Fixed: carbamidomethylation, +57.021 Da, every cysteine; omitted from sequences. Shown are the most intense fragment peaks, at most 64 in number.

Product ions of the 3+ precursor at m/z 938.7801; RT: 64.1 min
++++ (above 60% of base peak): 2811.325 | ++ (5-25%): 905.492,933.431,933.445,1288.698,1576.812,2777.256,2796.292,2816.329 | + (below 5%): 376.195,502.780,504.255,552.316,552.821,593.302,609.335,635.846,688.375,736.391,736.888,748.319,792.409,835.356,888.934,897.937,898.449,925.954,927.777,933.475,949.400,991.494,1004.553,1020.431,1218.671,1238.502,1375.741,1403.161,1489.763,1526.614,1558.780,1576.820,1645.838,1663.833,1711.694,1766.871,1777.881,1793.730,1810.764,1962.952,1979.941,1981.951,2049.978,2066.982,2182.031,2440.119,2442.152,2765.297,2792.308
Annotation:
ion	m/z
y3	376.20
y4	504.26
y6	748.32
y7	835.36
y8	949.40
y9	1020.43
y11	1238.50
y14	1526.61
y16	1711.69
y17	1810.76
b5	593.30
b7	792.41
b8	905.49
b9	1004.55
b9²⁺	502.78
b10²⁺	552.32
b11²⁺	609.34
b12	1288.70
b13	1375.74
b13²⁺	688.38
b14	1489.76
b15	1576.81
b16	1663.83
b17²⁺	897.94
b18²⁺	933.48
b19	1979.94
b20	2066.98
b21	2182.03
y17-NH3	1793.73
b12-H2O²⁺	635.85
b14-H2O²⁺	736.39
b14-NH3²⁺	736.89
b15-H2O	1558.78
b16-H2O	1645.84
b17-NH3	1777.88
b17-H2O²⁺	888.93
b19-NH3	1962.95
b20-NH3	2049.98
b10²⁺ iso1	552.82
Rank 1: QLHDVAQLVVNASNSSMANSDEQSNR
How sure: 0.98
Mods: none; Elemental formula: C112H184N38O45S; Calculated monoisotopic mass: 2813.2998 Da; Precursor mass error: +6.6 ppm; Bonds covered: 18 of 25; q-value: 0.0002; Order not fixed by the main ion series: Q1-V5, A6-Q7, S24-R26

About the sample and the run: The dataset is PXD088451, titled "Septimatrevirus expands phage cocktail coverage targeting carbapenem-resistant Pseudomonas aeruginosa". The peptides result from digestion with trypsin. Tandem mass spectra were obtained on timsTOF HT.